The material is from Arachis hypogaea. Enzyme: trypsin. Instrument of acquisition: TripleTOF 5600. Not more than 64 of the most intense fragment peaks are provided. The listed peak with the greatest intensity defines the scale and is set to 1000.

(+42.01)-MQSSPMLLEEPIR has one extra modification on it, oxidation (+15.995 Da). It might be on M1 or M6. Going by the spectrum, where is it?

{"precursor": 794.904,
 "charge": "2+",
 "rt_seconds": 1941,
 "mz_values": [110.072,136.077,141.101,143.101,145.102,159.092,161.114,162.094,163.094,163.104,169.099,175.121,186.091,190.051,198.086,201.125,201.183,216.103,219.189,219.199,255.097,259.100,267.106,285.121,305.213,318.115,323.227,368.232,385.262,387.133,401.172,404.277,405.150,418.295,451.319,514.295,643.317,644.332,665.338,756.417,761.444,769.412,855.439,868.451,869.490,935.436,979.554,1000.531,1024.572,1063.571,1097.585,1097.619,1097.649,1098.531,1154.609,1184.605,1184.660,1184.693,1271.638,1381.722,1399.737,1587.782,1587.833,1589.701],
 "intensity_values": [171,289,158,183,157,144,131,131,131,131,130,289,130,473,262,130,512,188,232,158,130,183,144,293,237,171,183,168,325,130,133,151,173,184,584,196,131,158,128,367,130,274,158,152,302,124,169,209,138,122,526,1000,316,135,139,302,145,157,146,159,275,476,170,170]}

The peptide is (+42.01)-M(+15.99)QSSPMLLEEPIR, with the modification on M1. b1 at 190.051, y9 at 1097.619 and y12 at 1399.737 can be matched with the modification on M1, but not with it on M6.

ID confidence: 0.99
Ions assigned: 175.121: y1, 190.051: b1, 318.115: b2, 368.232: y3-NH3, 385.262: y3, 387.133: b3-H2O, 405.150: b3, 514.295: y4, 756.417: y6, 1000.531: y8, 1097.619: y9, 1184.660: y10, 1381.722: y12-H2O, 1399.737: y12